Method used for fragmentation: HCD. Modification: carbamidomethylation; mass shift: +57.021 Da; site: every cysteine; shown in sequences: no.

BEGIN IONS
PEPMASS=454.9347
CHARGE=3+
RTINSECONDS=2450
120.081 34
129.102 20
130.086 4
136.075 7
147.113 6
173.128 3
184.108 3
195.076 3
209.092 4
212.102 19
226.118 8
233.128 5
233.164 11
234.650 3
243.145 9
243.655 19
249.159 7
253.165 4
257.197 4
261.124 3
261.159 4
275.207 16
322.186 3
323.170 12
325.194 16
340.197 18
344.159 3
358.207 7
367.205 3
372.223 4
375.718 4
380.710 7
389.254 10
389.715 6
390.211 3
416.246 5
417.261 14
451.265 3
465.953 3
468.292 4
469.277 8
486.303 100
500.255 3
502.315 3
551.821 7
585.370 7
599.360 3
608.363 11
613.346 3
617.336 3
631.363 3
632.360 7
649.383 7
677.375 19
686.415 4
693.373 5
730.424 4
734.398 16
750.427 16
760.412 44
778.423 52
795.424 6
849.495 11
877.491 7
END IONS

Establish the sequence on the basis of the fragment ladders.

Precursor m/z 454.9347 at 3+ works out to 1361.782 Da neutral mass.

y series, read from the C-terminus, beginning at water plus a proton (19.018):
y1 147.113: +128.095 = K
y2 275.207: +128.094 = K
y3 389.254: +114.047 = N
y4 486.303: +97.049 = P
y5 585.370: +99.067 = V
y6 686.415: +101.045 = T
Remaining mass between the last y ion and MH+: 676.37 = unidentified residues

b series from the N-terminal end, starting value H+ (1.007):
b2 261.159: +260.152 = a gap (could be F + L/I, in either order)
b3 417.261: +156.102 = R
b5 677.375: +260.114 = a gap (could be L/I + M(+15.99), or P + Y, in either order)
b6 778.423: +101.048 = T
b7 877.491: +99.068 = V

These steps get as far as <gap 260.152>R<gap 260.114>TVPNKK, leaving the gaps open.

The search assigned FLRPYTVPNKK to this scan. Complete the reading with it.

FL accounts for the 260.152 gap (calc. 260.152).
PY accounts for the 260.114 gap (calc. 260.116).
Its calculated mass is 1361.782 Da, and the precursor gives 1361.782.

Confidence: almost certain
Fragment assignments:
120.081 → imm. F
129.102 → y1-H2O
130.086 → y1-NH3
136.075 → imm. Y
147.113 → y1
184.108 → internal PN-CO
212.102 → internal PN
233.128 → internal PY-CO
233.164 → a2
243.145 → internal NK
243.655 → y4 2+
257.197 → y2-H2O
261.124 → internal PY
261.159 → b2
275.207 → y2
340.197 → internal PNK
372.223 → y3-NH3
380.710 → b6-H2O 2+
389.254 → y3
389.715 → b6 2+
417.261 → b3
468.292 → y4-H2O
469.277 → y4-NH3
486.303 → y4
551.821 → y9 2+
585.370 → y5
599.360 → y10-H2O 2+
608.363 → y10 2+
649.383 → a5
677.375 → b5
686.415 → y6
750.427 → a6
760.412 → b6-H2O
778.423 → b6
849.495 → a7
877.491 → b7